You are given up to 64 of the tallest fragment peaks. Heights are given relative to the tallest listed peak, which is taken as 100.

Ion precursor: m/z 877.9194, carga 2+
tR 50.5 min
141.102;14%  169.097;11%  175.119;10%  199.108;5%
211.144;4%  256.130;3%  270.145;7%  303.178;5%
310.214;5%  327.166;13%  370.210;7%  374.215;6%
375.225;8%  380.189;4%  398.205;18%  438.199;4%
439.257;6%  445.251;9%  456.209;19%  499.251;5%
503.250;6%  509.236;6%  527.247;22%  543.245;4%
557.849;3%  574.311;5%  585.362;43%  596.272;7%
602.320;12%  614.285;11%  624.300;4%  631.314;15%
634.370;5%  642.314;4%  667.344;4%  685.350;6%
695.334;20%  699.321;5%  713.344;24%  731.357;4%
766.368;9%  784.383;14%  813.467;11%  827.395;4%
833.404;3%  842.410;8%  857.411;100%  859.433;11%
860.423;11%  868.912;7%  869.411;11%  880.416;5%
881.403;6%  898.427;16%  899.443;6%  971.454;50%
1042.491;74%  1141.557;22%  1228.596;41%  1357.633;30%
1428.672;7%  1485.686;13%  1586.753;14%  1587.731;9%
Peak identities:
- 857.411: y(8)
- 1042.491: y(10)
- 971.454: y(9)
- 1228.596: y(12)
- 1357.633: y(13)
- 713.344: b(8)
- 527.247: b(6)
- 1141.557: y(11)
- 695.334: b(8)-H2O
- 456.209: internal PTGAE
- 398.205: b(5)
- 898.427: b(10)
- 631.314: y(6)
- 141.102: a(2)
- 784.383: b(9)
- 1586.753: y(16)
- 327.166: b(4)
- 1485.686: y(15)
- 869.411: precursor-NH3^2
- 614.285: b(7)
- 169.097: b(2)
- 175.119: y(1)
- 445.251: y(4)
- 766.368: b(9)-H2O
- 868.912: precursor-H2O^2
- 370.210: a(5)
- 1428.672: y(14)
- 270.145: b(3)
- 596.272: b(7)-H2O
- 881.403: b(10)-NH3
- 685.350: a(8)
- 509.236: b(6)-H2O
- 374.215: y(3)
- 303.178: y(2)
- 199.108: internal PT
- 499.251: a(6)
- 880.416: b(10)-H2O
- 543.245: internal PTGAES
- 380.189: b(5)-H2O
- 833.404: y(17)-H2O^2
- 256.130: internal PTG
Best hit: APTGAESVANPEGEAAQR
Confidence in the match: secure
Chemical formula: C71H115N23O29; Calculated monoisotopic mass: 1753.8231 Da; Precursor mass error: +0.7 ppm; Cleavages seen: 14 of 17; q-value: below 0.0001; Precursor neutral mass: 1753.824 Da; Order not fixed by the main ion series: A1-P2, P11-E12, G13-E14

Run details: The protease used was trypsin. Instrument: Orbitrap Exploris 480 (fragmentation by HCD).